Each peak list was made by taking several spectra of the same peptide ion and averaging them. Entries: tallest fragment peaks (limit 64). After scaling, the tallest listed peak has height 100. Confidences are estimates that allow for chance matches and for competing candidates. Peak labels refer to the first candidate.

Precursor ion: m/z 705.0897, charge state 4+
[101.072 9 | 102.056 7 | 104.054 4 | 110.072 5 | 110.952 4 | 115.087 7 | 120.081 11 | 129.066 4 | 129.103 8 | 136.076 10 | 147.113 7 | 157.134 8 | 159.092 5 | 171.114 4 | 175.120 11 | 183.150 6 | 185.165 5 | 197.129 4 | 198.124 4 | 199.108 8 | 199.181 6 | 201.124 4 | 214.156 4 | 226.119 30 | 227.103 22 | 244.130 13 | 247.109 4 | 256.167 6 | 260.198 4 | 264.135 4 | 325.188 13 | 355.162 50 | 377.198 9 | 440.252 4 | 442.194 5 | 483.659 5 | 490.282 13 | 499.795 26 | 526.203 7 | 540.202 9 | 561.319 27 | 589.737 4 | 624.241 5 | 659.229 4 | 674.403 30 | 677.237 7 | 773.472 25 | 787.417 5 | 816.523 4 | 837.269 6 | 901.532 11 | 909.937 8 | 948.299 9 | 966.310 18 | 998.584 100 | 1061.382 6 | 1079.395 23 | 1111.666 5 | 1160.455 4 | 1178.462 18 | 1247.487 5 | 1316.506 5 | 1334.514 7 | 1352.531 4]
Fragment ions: [(998.58, "y9"), (355.16, "int. PEQ"), (674.40, "y6"), (226.12, "int. PQ"), (561.32, "y5"), (499.80, "y9++"), (773.47, "y7"), (1079.40, "b8"), (227.10, "int. PE"), (966.31, "b7"), (1178.46, "b9"), (490.28, "y4"), (325.19, "int. PQV"), (901.53, "y8"), (175.12, "y1"), (136.08, "immonium Y"), (101.07, "immonium Q"), (948.30, "b7-H2O"), (540.20, "b8++"), (377.20, "y3"), (199.11, "int. PE-CO"), (1334.51, "b11-H2O"), (677.24, "b5"), (102.06, "a1"), (1061.38, "b8-H2O"), (256.17, "int. AIA"), (837.27, "b6"), (624.24, "b10-H2O++"), (442.19, "int. SPEQ"), (483.66, "b7++"), (110.07, "immonium H"), (1247.49, "b10-H2O"), (1111.67, "y10"), (1160.46, "b9-H2O"), (198.12, "int. PQ-CO"), (1352.53, "b11"), (589.74, "b9++"), (104.05, "immonium M"), (659.23, "b5-H2O")]
First choice: EC[Carbamidomethyl]SHYC[Carbamidomethyl]ELVSSPEQIPQVLAIAMR
Probability correct: 99%
Mods: carbamidomethylation on C2 and carbamidomethylation on C6 | Chemical formula: C120H193N33O39S3 | Explained intensity: 80% | Protein's organism: Escherichia coli | Residues whose order the peaks leave open: E1-Y5, P12-Q14, A22-M23

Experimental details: The biological material was derived from Escherichia coli. Ion dissociation was performed by HCD.